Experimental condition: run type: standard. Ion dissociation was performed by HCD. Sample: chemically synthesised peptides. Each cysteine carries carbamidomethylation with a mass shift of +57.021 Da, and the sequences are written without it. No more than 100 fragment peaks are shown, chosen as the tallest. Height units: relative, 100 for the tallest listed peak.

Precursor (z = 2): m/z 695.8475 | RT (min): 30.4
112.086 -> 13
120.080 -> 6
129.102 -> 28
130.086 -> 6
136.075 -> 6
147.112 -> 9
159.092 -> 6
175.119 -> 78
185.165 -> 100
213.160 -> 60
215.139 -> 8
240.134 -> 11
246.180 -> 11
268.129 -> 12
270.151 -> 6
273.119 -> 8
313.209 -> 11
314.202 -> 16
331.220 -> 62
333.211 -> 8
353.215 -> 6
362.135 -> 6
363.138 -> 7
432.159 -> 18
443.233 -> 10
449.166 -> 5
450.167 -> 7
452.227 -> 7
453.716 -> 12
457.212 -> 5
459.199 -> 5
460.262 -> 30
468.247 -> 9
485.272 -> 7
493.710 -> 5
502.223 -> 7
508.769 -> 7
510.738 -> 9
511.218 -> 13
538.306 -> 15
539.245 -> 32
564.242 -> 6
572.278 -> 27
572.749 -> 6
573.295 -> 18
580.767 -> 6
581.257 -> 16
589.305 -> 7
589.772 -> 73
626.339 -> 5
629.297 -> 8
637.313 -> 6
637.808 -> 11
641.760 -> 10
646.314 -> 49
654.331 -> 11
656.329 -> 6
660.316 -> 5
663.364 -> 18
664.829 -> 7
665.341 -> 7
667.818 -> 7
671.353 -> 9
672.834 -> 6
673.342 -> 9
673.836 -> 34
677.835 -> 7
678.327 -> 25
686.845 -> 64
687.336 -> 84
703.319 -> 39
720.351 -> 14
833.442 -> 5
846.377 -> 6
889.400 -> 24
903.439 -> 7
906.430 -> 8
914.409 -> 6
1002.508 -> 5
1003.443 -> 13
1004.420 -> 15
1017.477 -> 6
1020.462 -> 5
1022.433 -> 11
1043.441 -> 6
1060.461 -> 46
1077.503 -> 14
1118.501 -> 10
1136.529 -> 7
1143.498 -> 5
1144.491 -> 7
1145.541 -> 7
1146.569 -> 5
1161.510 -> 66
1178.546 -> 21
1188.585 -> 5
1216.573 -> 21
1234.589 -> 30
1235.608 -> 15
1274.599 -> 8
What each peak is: 112.086 is immonium R-NH3, 159.092 is immonium W, 175.119 is y(1), 185.165 is a(2), 213.160 is b(2), 215.139 is LT internal, 273.119 is TGN internal, 313.209 is y(2)-H2O, 314.202 is b(3), 331.220 is y(2), 353.215 is b(4)-H2O, 443.233 is y(3)-NH3, 453.716 is y(6)^2, 459.199 is TGNW internal, 460.262 is y(3), 468.247 is b(5)-NH3, 485.272 is b(5), 502.223 is y(7)-NH3^2, 510.738 is y(7)^2, 539.245 is y(8)^2, 572.278 is y(4)-NH3, 580.767 is y(9)-H2O^2, 581.257 is y(9)-NH3^2, 589.305 is y(4), 589.772 is y(9)^2, 637.313 is y(10)-H2O^2, 637.808 is y(10)-NH3^2, 646.314 is y(10)^2, 654.331 is b(6)-NH3, 671.353 is b(6), 686.845 is precursor-H2O^2, 687.336 is precursor-NH3^2, 703.319 is y(5)-NH3, 720.351 is y(5), 889.400 is y(6)-NH3, 906.430 is y(6), 914.409 is b(8)-NH3, 1003.443 is y(7)-NH3, 1020.462 is y(7), 1043.441 is b(9)-NH3, 1060.461 is b(9), 1077.503 is y(8), 1161.510 is y(9)-NH3, 1178.546 is y(9), 1188.585 is a(10), 1216.573 is b(10), 1274.599 is y(10)-NH3
Candidate peptides:
#1 VLTGNWMEERR (prob. 0.99)
Modifications: none
Elemental formula: C59H95N19O18S
Calculated mass: 1389.6823 Da
Explained intensity: 69%
Backbone bonds with an ion: 10 of 10
Measured neutral mass: 1389.680 Da
Order not shown by the fragments: none